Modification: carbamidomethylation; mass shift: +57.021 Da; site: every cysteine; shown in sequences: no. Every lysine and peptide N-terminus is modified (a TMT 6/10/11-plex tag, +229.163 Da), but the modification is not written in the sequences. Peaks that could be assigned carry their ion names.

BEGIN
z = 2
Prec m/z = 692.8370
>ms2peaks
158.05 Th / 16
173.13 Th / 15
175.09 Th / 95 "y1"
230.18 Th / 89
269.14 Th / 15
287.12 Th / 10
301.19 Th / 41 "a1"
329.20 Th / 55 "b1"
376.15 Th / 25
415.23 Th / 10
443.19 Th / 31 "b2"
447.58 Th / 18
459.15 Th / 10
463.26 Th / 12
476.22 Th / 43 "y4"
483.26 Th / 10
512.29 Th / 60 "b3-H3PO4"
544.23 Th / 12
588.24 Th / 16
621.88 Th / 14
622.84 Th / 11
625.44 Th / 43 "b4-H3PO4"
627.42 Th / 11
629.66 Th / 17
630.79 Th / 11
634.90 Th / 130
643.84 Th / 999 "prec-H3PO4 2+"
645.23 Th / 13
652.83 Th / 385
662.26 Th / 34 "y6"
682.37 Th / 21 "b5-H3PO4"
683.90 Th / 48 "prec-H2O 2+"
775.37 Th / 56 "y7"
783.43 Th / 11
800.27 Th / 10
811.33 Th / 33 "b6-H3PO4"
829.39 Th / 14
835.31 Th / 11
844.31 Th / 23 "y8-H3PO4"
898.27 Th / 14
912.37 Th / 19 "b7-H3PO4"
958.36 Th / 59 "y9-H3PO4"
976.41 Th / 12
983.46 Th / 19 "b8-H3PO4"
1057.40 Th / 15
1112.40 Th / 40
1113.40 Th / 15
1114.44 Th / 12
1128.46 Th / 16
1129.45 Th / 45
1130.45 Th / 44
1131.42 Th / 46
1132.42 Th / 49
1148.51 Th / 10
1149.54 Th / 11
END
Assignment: VNS[Phospho]LGETAER
Match confidence: 0.99
Other possibilities: none close
Modified residues: phosphorylation on S3
Calculated monoisotopic mass: 1383.6598 Da
Precursor mass error: -0.3 ppm
Explained intensity: 58%
Protein match: Spectrin alpha chain, non-erythrocytic 1 (SPTAN1, Q13813)
Location: 1289-1298
Residues the ladder does not order: G5-E6, T7-E9

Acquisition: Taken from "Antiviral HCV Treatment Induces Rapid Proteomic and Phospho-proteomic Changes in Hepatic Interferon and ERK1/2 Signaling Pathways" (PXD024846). The sample material stems from Homo sapiens. Sample conditions: material: liver biopsy; clinical group: chronic hepatitis C virus infection; treatment: before and after direct-acting antiviral therapy mixed in TMT plex. Instrument | Orbitrap Fusion. The fragment scans are low resolution (about ±0.5 m/z).